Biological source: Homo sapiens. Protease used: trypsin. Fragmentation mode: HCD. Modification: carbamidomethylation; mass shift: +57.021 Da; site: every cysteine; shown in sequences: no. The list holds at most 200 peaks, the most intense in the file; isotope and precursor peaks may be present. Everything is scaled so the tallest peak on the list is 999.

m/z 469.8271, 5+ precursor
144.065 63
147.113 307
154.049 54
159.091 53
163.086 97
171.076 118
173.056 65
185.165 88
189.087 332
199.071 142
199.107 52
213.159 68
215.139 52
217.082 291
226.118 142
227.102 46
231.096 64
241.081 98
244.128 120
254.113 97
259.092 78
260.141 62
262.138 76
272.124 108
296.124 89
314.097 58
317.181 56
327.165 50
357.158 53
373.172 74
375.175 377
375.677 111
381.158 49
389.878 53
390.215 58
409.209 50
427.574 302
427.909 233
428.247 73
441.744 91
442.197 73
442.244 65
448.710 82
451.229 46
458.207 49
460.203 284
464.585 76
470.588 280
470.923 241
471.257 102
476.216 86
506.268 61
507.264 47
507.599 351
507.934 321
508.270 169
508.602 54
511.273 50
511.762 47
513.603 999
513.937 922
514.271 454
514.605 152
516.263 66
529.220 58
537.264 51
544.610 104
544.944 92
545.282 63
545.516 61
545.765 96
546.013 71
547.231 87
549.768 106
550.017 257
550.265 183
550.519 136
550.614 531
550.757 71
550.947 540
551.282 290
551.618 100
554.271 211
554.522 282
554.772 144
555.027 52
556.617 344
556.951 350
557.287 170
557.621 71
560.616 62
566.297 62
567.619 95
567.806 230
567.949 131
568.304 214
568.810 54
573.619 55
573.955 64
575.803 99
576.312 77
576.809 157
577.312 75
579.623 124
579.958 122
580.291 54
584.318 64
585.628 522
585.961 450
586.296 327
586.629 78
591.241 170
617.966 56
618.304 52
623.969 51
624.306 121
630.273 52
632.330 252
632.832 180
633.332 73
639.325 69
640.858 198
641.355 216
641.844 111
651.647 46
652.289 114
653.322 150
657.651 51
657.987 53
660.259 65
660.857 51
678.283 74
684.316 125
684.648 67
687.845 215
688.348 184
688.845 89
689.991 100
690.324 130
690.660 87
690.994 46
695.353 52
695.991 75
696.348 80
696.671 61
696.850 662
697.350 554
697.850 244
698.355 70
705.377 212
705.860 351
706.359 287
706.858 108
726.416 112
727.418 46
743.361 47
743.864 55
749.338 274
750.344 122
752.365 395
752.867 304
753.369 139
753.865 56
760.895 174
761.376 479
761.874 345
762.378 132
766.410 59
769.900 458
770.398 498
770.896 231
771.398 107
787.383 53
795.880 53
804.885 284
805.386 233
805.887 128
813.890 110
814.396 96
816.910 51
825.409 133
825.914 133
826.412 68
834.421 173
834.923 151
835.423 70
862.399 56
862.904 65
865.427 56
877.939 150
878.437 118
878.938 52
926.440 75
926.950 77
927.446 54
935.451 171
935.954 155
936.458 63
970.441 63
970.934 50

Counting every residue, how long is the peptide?
19 residues.

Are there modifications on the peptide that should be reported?
The answer is no.

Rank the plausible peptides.
MKDTDSEEEIREAFRVFDK (secure, 99%)

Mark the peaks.
147.11 = y1, 262.14 = y2, 409.21 = y3, 441.74 = y7++, 506.27 = y8++, 584.32 = y9++, 389.88 = y9+++, 640.86 = y10++, 427.57 = y10+++, 705.38 = y11++, 769.90 = y12++, 513.60 = y12+++, 834.42 = y13++, 556.62 = y13+++, 877.94 = y14++, 585.63 = y14+++, 935.45 = y15++, 623.97 = y15+++, 657.65 = y16+++, 695.99 = y17+++, 260.14 = b2, 476.22 = b4, 591.24 = b5, 296.12 = b5++, 678.28 = b6, 244.13 = y2-H2O, 575.80 = y9-NH3++, 760.90 = y12-H2O++, 825.41 = y13-H2O++, 926.44 = y15-H2O++, 357.16 = b3-H2O, 458.21 = b4-H2O, 660.26 = b6-H2O, 460.20 = int. KDTD, 390.22 = y9+++ isotope, 427.91 = y10+++ isotope, 428.25 = y10+++ 2nd isotope, 442.24 = y7++ isotope, 513.94 = y12+++ isotope, 514.27 = y12+++ 2nd isotope, 514.61 = y12+++ 3rd isotope, 556.95 = y13+++ isotope, 557.29 = y13+++ 2nd isotope, 557.62 = y13+++ 3rd isotope, 585.96 = y14+++ isotope, 586.30 = y14+++ 2nd isotope, 586.63 = y14+++ 3rd isotope, 641.36 = y10++ isotope, 657.99 = y16+++ isotope, 770.40 = y12++ isotope, 770.90 = y12++ 2nd isotope, 771.40 = y12++ 3rd isotope, 825.91 = y13-H2O++ isotope, 826.41 = y13-H2O++ 2nd isotope, 834.92 = y13++ isotope, 835.42 = y13++ 2nd isotope, 878.44 = y14++ isotope, 878.94 = y14++ 2nd isotope, 926.95 = y15-H2O++ isotope, 927.45 = y15-H2O++ 2nd isotope, 935.95 = y15++ isotope, 936.46 = y15++ 2nd isotope

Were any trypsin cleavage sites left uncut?
Missed after K2, R11 and R15; count 3.

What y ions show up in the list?
y1, y2, y3, y7, y8, y9, y10, y11, y12, y13, y14, y15, y16 and y17.

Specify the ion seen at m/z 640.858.
What appears at m/z 640.858 is y10++, namely the last 10 residues (IREAFRVFDK), charge 2+.

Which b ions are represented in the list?
b2, b4, b5 and b6.